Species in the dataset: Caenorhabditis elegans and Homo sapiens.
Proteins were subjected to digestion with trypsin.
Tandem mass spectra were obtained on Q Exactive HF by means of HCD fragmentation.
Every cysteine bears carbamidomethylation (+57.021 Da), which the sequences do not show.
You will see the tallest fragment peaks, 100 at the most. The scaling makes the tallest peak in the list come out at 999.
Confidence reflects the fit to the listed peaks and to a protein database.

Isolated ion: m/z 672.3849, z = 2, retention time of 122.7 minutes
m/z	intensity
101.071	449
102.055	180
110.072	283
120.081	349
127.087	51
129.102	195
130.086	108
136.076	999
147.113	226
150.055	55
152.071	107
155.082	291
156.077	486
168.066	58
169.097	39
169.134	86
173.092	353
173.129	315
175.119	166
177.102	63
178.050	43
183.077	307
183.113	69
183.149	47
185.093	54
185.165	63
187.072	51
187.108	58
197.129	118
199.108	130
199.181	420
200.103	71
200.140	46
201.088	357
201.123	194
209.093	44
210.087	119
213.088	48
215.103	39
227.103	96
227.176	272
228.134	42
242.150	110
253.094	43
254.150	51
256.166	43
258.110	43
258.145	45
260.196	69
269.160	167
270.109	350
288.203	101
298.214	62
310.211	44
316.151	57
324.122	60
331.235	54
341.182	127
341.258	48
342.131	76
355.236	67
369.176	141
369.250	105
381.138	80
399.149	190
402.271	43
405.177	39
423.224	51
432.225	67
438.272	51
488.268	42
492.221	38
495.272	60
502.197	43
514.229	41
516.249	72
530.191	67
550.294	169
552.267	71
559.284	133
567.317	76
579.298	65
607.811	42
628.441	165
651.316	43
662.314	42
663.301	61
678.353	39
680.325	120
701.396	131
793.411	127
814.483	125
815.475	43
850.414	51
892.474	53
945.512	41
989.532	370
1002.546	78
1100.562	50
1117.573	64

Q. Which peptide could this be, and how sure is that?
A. ILQPVIQEFEK - 99%

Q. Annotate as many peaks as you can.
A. 101.07 -> imm. Q; 199.18 -> a2; 989.53 -> y8; 120.08 -> imm. F; 227.18 -> b2; 147.11 -> y1; 129.10 -> y1-H2O; 102.06 -> imm. E; 550.29 -> y9-H2O++; 793.41 -> y6; 680.33 -> y5; 130.09 -> y1-NH3; 567.32 -> int(PVIQE); 552.27 -> y4; 355.24 -> b3; 663.30 -> y5-NH3; 495.27 -> y8++; 892.47 -> y7; 423.22 -> y3; 438.27 -> int(LQPV); 1100.56 -> y9-NH3; 258.15 -> y2-H2O; 310.21 -> int(PVI); 662.31 -> y5-H2O; 405.18 -> int(QEF)

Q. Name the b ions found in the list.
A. b2 and b3.

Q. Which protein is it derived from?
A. Cullin-2 (cul-2, Q17390, Caenorhabditis elegans), residues 580 to 590.

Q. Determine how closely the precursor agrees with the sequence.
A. By calculation the m/z is 672.3821, which means an error of +4.2 ppm.